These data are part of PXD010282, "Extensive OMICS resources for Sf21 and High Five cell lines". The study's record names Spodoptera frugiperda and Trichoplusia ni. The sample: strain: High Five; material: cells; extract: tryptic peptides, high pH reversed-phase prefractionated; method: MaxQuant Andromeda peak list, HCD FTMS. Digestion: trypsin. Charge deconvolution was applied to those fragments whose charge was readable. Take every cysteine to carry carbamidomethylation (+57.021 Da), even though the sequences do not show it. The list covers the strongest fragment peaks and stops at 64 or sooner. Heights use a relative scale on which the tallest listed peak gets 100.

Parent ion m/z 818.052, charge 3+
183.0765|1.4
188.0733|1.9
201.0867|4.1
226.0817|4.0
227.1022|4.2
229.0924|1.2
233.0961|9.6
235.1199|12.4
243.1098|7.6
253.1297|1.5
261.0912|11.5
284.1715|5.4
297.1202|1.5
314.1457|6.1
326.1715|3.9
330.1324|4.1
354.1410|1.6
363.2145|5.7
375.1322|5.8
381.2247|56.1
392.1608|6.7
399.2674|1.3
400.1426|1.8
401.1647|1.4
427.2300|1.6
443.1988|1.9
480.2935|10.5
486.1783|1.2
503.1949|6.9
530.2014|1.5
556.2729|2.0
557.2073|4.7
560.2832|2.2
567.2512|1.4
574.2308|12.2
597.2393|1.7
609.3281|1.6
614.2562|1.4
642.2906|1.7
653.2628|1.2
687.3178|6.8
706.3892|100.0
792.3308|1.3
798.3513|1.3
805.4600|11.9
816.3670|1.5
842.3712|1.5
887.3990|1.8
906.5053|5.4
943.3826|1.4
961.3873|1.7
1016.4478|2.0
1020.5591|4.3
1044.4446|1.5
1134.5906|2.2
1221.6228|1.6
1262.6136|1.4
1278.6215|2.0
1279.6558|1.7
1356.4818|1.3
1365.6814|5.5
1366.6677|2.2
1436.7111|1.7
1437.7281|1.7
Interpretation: MENQAIEAEASGSNNTVPEVPHK
P(correct): 0.99
Other possibilities: none close
Mods: none
Intensity explained: 86%
Bonds covered: 19 of 22
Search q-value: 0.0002
Source protein: Brefeldin A-inhibited guanine nucleotide-exchange protein 1-like isoform X1 (LOC113498012, A0A7E5VZH9)
Location: 210-232
Protein's organism: Trichoplusia ni
Stretches of unproven order: M1-E2, S11-G12, H22-K23
Assignments: 284.1715: y2 +HK | 381.2247: y3 +P | 480.2935: y4 +V | 609.3281: y5 +E | 706.3892: y6 +P | 805.4600: y7 +V | 906.5053: y8 +T | 1020.5591: y9 +N | 1134.5906: y10 +N | 1221.6228: y11 +S | 1365.6814: y13 +SG | 1436.7111: y14 +A | 261.0912: b2 +ME | 375.1322: b3 +N | 503.1949: b4 +Q | 574.2308: b5 +A | 687.3178: b6 +I | 816.3670: b7 +E | 887.3990: b8 +A | 1016.4478: b9 +E | 363.2145: y3-18 | 557.2073: b5-17 | 798.3513: b7-18 | 233.0961: a2 | 183.0765: internal EA-18 | 201.0867: internal EA | 227.1022: internal PE | 229.0924: internal NN | 235.1199: internal PH | 243.1098: internal NQ | 314.1457: internal NQA | 326.1715: internal VPE | 330.1324: internal EAE | 401.1647: internal EAEA | 427.2300: internal NQAI | 560.2832: internal PEVPH